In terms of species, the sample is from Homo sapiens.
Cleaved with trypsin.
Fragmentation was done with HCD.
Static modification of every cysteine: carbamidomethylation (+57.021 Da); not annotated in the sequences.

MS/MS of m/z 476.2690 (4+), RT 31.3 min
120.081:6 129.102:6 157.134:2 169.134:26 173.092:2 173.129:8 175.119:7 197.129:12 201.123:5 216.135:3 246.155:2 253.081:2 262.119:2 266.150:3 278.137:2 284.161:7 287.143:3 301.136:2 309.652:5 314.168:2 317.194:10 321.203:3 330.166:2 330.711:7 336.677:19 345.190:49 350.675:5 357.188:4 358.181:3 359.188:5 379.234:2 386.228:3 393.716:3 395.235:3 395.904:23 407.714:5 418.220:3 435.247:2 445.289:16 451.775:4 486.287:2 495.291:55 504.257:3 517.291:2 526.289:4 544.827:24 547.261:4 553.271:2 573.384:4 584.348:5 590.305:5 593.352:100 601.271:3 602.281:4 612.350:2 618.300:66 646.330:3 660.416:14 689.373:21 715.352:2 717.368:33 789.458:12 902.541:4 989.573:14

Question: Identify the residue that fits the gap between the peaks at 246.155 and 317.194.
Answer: The match is alanine (A): gap 71.039, residue mass 71.037.

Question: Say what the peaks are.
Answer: [(175.119, "y1 +R"), (246.155, "y2 +A"), (317.194, "y3 +A"), (445.289, "y4 +K"), (573.384, "y5 +K"), (660.416, "y6 +S"), (330.711, "y6(2+)"), (789.458, "y7 +E"), (395.235, "y7(2+)"), (902.541, "y8 +L"), (451.775, "y8(2+)"), (989.573, "y9 +S"), (495.291, "y9(2+)"), (544.827, "y10(2+) +V"), (593.352, "y11(2+) +P"), (395.904, "y11(3+)"), (357.188, "b3 +AER"), (504.257, "b4 +F"), (618.300, "b5 +N"), (309.652, "b5(2+)"), (717.368, "b6 +V"), (359.188, "b6(2+)"), (407.714, "b7(2+) +P"), (386.228, "y7-18(2+)"), (486.287, "y9-18(2+)"), (584.348, "y11-18(2+)"), (601.271, "b5-17"), (350.675, "b6-17(2+)"), (173.092, "a2"), (590.305, "a5"), (689.373, "a6"), (169.134, "int(VP-28)"), (173.129, "int(SL-28)"), (197.129, "int(VP)"), (201.123, "int(SL)"), (216.135, "int(SK)"), (262.119, "int(FN)"), (266.150, "int(PVS-18)"), (284.161, "int(PVS)"), (330.166, "int(SLE)"), (418.220, "int(RFN)"), (517.291, "int(RFNV)"), (526.289, "int(PVSLE)"), (547.261, "int(ERFN)"), (120.081, "imm. F")]

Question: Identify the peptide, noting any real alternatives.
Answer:
* AERFNVPVSLESKKAAR | very strong

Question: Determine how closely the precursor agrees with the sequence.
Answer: Error -0.7 ppm vs. calculated m/z 476.2693.

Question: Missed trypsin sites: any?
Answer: 3, after R3, K13 and K14.